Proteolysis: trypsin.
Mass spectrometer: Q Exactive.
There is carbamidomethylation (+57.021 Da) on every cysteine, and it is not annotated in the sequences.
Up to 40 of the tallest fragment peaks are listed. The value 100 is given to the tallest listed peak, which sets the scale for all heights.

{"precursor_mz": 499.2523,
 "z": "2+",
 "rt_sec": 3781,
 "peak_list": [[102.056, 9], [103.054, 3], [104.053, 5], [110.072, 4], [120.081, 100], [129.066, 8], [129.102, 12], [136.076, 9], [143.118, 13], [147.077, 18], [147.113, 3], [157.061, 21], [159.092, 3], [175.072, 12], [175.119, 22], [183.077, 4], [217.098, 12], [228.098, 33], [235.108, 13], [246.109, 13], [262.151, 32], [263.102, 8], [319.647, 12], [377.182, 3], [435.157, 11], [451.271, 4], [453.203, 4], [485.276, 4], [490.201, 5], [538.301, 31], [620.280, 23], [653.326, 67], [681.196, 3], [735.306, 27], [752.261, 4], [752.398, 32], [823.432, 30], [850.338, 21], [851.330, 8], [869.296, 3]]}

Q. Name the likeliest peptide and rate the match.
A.
#1 SSAVDSYLR (0.99)

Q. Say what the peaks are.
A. immonium Y = 136.076, a2 = 147.077, b2-18 = 157.061, b2 = 175.072, y1 = 175.119, b3-18 = 228.098, b3 = 246.109, y3 = 451.271, y4 = 538.301, y5 = 653.326, y6 = 752.398, y7 = 823.432

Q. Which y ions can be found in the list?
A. y1, y3, y4, y5, y6 and y7.

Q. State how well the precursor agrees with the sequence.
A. With a calculated m/z of 499.2511, the error comes to +2.4 ppm.

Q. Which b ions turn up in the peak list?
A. b2 and b3.

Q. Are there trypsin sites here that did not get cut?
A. None present.